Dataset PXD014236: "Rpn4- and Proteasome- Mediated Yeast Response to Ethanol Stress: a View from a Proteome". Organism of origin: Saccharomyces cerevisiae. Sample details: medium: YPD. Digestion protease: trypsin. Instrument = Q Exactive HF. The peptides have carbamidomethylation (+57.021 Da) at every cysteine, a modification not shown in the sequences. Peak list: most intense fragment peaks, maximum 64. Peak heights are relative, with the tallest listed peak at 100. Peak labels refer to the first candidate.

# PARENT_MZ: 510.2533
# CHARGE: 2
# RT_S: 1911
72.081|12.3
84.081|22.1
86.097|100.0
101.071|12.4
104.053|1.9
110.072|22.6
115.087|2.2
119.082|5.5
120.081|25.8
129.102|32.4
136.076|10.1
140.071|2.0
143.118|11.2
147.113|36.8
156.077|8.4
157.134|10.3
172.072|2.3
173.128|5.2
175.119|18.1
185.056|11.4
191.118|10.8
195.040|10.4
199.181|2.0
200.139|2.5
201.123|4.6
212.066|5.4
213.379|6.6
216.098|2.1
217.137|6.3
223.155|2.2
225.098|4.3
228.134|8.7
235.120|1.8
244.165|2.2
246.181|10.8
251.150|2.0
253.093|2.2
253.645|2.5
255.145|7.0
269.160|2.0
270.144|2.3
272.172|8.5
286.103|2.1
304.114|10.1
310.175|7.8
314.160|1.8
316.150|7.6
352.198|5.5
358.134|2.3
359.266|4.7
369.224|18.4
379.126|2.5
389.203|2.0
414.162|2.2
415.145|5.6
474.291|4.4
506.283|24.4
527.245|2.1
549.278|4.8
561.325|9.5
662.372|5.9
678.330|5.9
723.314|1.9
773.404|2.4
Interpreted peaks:
m/z 86.097: immonium L/I
m/z 147.113: y1
m/z 129.102: y1-18
m/z 84.081: immonium K-17
m/z 101.071: immonium Q
m/z 72.081: immonium V
m/z 246.181: y2
m/z 304.114: int(TSD)
m/z 561.325: y5
m/z 316.150: int(SDL)
m/z 662.372: y6
m/z 212.066: b2-18
m/z 359.266: y3
m/z 474.291: y4
m/z 773.404: y7-17
m/z 358.134: b3
m/z 286.103: int(TSD-18)
Top candidate: DNQTSDLVK
Confidence: confident
Explained intensity: 47%; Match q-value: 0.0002; Neutral mass: 1018.492 Da; Peptide ends: one end was not made by the enzyme; Order taken from the database: D1-Q3